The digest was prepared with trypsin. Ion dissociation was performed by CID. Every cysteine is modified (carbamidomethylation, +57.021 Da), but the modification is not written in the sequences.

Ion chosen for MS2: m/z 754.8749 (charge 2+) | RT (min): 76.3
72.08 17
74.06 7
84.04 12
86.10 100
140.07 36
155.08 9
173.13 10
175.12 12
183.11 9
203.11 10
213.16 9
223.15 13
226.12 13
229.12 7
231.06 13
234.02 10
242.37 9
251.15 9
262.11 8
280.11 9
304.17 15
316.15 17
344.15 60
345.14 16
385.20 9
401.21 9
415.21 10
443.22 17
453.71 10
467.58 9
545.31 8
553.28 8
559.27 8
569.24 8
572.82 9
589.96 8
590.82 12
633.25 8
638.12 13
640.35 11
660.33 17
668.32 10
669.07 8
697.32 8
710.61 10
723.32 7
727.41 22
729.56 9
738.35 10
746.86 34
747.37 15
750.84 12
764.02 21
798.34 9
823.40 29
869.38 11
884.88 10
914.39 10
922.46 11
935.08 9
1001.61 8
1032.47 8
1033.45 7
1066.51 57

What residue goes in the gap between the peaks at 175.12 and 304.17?
They sit 129.05 apart, and that matches glutamate (E) (residue mass 129.04).

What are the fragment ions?
y1: 175.12
y2: 304.17
y4: 545.31
y5: 660.33
y6: 823.40
y7: 922.46
y9: 1066.51
b2: 231.06
b3: 344.15
b4: 443.22
b7-H2O: 668.32
a3: 316.15
int LV: 213.16
int DL: 229.12
imm V: 72.08
imm E-H2O: 84.04
imm L/I: 86.10

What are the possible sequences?
DDLVGSVYDQLER (prob. 90%)

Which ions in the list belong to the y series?
y1, y2, y4, y5, y6, y7 and y9.

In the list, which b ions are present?
b2, b3 and b4.

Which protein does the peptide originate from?
Leucine--tRNA ligase (leuS, I3R1P3), residues 671 to 683.